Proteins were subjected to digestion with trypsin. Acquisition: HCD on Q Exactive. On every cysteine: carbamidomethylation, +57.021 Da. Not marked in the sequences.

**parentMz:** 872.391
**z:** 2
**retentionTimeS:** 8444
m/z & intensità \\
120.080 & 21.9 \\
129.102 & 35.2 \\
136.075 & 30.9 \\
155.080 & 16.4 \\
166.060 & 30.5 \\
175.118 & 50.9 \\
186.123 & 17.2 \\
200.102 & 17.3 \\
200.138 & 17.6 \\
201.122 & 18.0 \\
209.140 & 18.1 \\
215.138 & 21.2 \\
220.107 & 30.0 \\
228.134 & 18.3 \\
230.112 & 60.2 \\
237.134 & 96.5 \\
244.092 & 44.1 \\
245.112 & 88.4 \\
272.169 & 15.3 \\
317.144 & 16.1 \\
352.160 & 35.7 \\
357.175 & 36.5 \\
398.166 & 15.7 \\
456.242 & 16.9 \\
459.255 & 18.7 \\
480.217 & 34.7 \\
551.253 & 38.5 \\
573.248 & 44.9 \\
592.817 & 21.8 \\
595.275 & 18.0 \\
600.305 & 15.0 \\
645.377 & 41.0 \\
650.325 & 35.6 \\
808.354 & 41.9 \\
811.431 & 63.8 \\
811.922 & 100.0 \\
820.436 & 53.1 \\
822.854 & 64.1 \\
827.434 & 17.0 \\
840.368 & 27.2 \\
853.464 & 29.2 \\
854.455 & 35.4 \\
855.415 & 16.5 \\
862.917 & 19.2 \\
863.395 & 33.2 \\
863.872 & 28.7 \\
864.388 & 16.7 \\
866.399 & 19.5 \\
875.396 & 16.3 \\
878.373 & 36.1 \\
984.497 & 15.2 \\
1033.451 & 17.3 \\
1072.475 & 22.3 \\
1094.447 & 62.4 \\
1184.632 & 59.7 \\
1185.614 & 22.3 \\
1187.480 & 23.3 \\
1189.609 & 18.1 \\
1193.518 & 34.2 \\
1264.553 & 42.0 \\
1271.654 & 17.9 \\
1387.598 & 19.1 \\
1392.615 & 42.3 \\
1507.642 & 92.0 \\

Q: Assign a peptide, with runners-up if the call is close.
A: VHDGAAVTDWMEQER 0.99

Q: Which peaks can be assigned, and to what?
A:
175.118,y1
200.102,internal GAA
209.140,a2
237.134,b2
244.092,internal DGA
352.160,b3
480.217,b5
551.253,b6
650.325,b7
822.854,y14^2
863.872,prec-NH3^2
866.399,b9
878.373,y6
1094.447,y8
1193.518,y9
1264.553,y10
1392.615,y12
1507.642,y13

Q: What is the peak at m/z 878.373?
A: The ion y6 gives the peak at m/z 878.373; it corresponds to the last 6 residues (WMEQER), charge 1+.

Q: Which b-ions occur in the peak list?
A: b2, b3, b5, b6, b7 and b9.

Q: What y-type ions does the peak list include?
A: y1, y6, y8, y9, y10, y12, y13 and y14.